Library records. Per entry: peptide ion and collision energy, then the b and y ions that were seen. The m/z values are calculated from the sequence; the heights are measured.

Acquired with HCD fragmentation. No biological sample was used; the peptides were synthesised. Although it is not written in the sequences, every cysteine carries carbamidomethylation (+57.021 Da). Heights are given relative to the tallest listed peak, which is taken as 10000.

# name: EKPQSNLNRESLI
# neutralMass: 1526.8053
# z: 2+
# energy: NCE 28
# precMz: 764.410
m/e | rel_int | Annotation
132.102 | 418 | y1
245.186 | 368 | y2
258.145 | 395 | b2
355.198 | 144 | b3
483.256 | 228 | b4
570.288 | 1060 | b5
587.315 | 203 | y10 2+
598.805 | 208 | b10 2+
617.362 | 236 | y5
635.841 | 10000 | y11 2+
642.321 | 545 | b11 2+
684.331 | 256 | b6
698.863 | 906 | b12 2+
699.889 | 1368 | y12 2+
731.405 | 880 | y6
797.415 | 177 | b7
844.489 | 638 | y7
958.532 | 958 | y8
1045.564 | 2620 | y9
1173.622 | 698 | y10
1196.602 | 159 | b10
1270.675 | 5830 | y11

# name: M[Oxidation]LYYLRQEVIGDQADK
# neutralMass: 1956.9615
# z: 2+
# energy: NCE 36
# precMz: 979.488
m/e | rel_int | Annotation
147.113 | 8433 | y1
261.127 | 2090 | b2
262.140 | 10000 | y2
333.177 | 5464 | y3
424.190 | 3928 | b3
461.235 | 3867 | y4
606.808 | 1110 | b9 2+
633.284 | 6519 | y6
746.368 | 3967 | y7
849.428 | 1609 | y14 2+
1113.540 | 1588 | b8

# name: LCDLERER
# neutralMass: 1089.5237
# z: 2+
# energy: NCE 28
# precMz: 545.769
m/e | rel_int | Annotation
175.119 | 3926 | y1
274.122 | 1566 | b2
304.162 | 681 | y2
351.698 | 10000 | y5 2+
389.149 | 1919 | b3
409.212 | 1707 | y6 2+
460.263 | 1967 | y3
489.227 | 2220 | y7 2+
502.233 | 346 | b4
631.276 | 294 | b5
702.389 | 244 | y5
787.377 | 309 | b6
817.416 | 1000 | y6
916.419 | 3147 | b7

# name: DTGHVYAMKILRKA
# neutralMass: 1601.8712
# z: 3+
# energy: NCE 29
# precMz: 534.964
m/e | rel_int | Annotation
217.082 | 2389 | b2
218.150 | 1484 | y2
300.713 | 2413 | y5 2+
337.151 | 205 | b6 2+
364.761 | 2910 | y6 2+
374.251 | 1019 | y3
411.162 | 2263 | b4
430.281 | 1311 | y7 2+
465.799 | 867 | y8 2+
487.335 | 7031 | y4
502.237 | 250 | b9 2+
510.231 | 1801 | b5
547.331 | 3174 | y9 2+
558.779 | 1257 | b10 2+
596.865 | 5322 | y10 2+
600.419 | 10000 | y5
665.395 | 2803 | y11 2+
673.294 | 1212 | b6
693.372 | 466 | b12 2+
693.906 | 9756 | y12 2+
728.514 | 3164 | y6
744.331 | 5024 | b7
859.555 | 641 | y7
875.372 | 3003 | b8
930.592 | 319 | y8
1003.467 | 300 | b9
1093.655 | 608 | y9

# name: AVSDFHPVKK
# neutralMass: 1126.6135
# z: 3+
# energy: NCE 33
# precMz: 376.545
m/e | rel_int | Annotation
147.113 | 4080 | y1
171.113 | 2263 | b2
236.168 | 248 | y4 2+
258.145 | 432 | b3
275.208 | 4961 | y2
304.698 | 1038 | y5 2+
373.172 | 54 | b4
374.276 | 1173 | y3
378.232 | 1276 | y6 2+
435.745 | 622 | y7 2+
471.329 | 10000 | y4
479.261 | 2131 | y8 2+
528.795 | 60 | y9 2+
608.388 | 1075 | y5
755.456 | 679 | y6
870.483 | 368 | y7
957.515 | 355 | y8

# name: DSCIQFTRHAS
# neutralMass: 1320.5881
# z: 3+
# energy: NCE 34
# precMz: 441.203
m/e | rel_int | Annotation
106.050 | 10000 | y1
177.087 | 762 | y2
203.066 | 1588 | b2
314.146 | 708 | y3
359.685 | 1068 | y6 2+
363.097 | 342 | b3
423.714 | 2622 | y7 2+
470.247 | 836 | y4
480.257 | 2469 | y8 2+
560.272 | 1598 | y9 2+
571.295 | 1963 | y5
603.788 | 406 | y10 2+
718.363 | 3770 | y6
846.422 | 2588 | y7
959.506 | 328 | y8

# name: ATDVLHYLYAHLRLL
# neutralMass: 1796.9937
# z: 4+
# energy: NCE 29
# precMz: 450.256
m/e | rel_int | Annotation
132.102 | 238 | y1
173.092 | 2935 | b2
245.186 | 148 | y2
288.119 | 232 | b3
326.219 | 3633 | y5 2+
361.737 | 1183 | y6 2+
387.187 | 37 | b4
387.897 | 58 | y9 3+
401.287 | 1284 | y3
433.584 | 4976 | y10 3+
443.269 | 1453 | y7 2+
471.278 | 3994 | y11 3+
499.811 | 1134 | y8 2+
504.301 | 3215 | y12 3+
514.371 | 3418 | y4
542.644 | 10000 | y13 3+
556.307 | 41 | b14 3+
576.326 | 7554 | y14 3+
581.343 | 3586 | y9 2+
649.872 | 5947 | y10 2+
651.430 | 2098 | y5
706.414 | 2593 | y11 2+
722.467 | 1377 | y6
755.948 | 789 | y12 2+
813.462 | 445 | y13 2+
885.531 | 1169 | y7
998.615 | 851 | y8
1076.541 | 216 | b9
1161.678 | 824 | y9
1298.737 | 63 | y10

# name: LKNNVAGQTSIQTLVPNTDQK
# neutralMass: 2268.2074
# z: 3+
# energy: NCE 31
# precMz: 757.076
m/e | rel_int | Annotation
147.113 | 718 | y1
242.186 | 539 | b2
275.171 | 765 | y2
351.674 | 770 | y6 2+
356.229 | 241 | b3
390.198 | 316 | y3
401.209 | 255 | y7 2+
491.246 | 431 | y4
569.341 | 621 | b5
572.304 | 326 | y10 2+
605.289 | 477 | y5
627.844 | 176 | b12 2+
640.378 | 390 | b6
678.367 | 596 | b13 2+
702.342 | 10000 | y6
801.410 | 2472 | y7
825.458 | 518 | b8
914.494 | 1157 | y8
926.505 | 269 | b9
1013.537 | 577 | b10
1015.542 | 1309 | y9
1143.600 | 456 | y10

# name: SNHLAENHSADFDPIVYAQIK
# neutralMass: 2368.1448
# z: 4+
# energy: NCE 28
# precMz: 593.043
m/e | rel_int | Annotation
147.113 | 133 | y1
202.082 | 49 | b2
260.197 | 241 | y2
311.682 | 275 | y5 2+
339.141 | 381 | b3
361.216 | 666 | y6 2+
388.255 | 250 | y3
452.225 | 211 | b4
459.293 | 1343 | y4
466.284 | 897 | y8 2+
480.204 | 405 | b13 3+
495.723 | 127 | b9 2+
512.555 | 1086 | b14 3+
523.262 | 155 | b5
531.242 | 165 | b10 2+
588.755 | 1047 | b11 2+
622.356 | 4080 | y5
652.305 | 103 | b6
662.289 | 969 | b12 2+
719.803 | 10000 | b13 2+
721.424 | 5630 | y6
766.348 | 46 | b7
768.329 | 3452 | b14 2+
824.871 | 1029 | b15 2+
834.508 | 333 | y7
874.405 | 163 | b16 2+
903.407 | 63 | b8
931.561 | 131 | y8
1438.598 | 144 | b13

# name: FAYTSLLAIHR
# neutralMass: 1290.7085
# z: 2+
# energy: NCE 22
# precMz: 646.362
m/e | rel_int | Annotation
175.119 | 1209 | y1
219.113 | 2788 | b2
312.178 | 2185 | y2
382.176 | 1885 | b3
425.262 | 2119 | y3
455.777 | 974 | y8 2+
483.224 | 1504 | b4
496.299 | 4253 | y4
537.309 | 10000 | y9 2+
570.256 | 217 | b5
572.827 | 2126 | y10 2+
609.383 | 4871 | y5
683.340 | 1190 | b6
722.467 | 2437 | y6
796.424 | 1035 | b7
809.499 | 5400 | y7
867.461 | 748 | b8
910.547 | 4927 | y8
980.545 | 497 | b9
1073.610 | 3545 | y9
1117.604 | 847 | b10

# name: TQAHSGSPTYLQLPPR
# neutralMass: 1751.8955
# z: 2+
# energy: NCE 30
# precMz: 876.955
m/e | rel_int | Annotation
175.119 | 522 | y1
230.114 | 1837 | b2
272.172 | 538 | y2
301.151 | 864 | b3
369.224 | 9272 | y3
438.210 | 4292 | b4
482.309 | 811 | y4
525.242 | 3484 | b5
582.263 | 1736 | b6
610.367 | 595 | y5
669.295 | 3127 | b7
723.451 | 856 | y6
726.883 | 6924 | y13 2+
762.402 | 6440 | y14 2+
886.515 | 730 | y7
1084.615 | 8740 | y9
1171.647 | 1708 | y10
1228.668 | 8350 | y11
1271.601 | 606 | b12
1315.700 | 10000 | y12
1384.686 | 4250 | b13
1452.759 | 1571 | y13
1523.797 | 712 | y14